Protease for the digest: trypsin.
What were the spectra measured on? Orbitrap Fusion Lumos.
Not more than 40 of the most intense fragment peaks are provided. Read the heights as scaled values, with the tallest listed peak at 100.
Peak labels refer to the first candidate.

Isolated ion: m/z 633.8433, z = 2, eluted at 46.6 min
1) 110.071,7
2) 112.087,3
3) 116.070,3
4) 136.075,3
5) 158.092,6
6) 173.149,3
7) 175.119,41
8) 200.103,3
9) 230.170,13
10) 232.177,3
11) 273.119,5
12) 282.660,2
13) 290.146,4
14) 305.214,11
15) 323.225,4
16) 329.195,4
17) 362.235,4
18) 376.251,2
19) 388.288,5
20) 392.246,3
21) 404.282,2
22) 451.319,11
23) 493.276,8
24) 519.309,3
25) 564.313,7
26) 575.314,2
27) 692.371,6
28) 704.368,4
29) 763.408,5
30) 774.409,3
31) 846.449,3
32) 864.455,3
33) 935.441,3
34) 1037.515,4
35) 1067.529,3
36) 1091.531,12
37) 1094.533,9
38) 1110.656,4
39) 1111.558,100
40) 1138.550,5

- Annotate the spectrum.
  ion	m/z
y1	175.119
y2	290.146
y5	575.314
y7	774.409
b1	362.235
b2	493.276
b3	564.313
b4	692.371
b5	763.408
b6	864.455
y1-NH3	158.092
y2-NH3	273.119
b6-H2O	846.449
imm(R-NH3)	112.087
tag ion	305.214

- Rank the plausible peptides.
  [TMTpro]-GMAQATIDR (high)

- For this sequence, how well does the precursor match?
  Since the calculated m/z is 633.8434, the error works out to -0.2 ppm.

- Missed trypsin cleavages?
  No.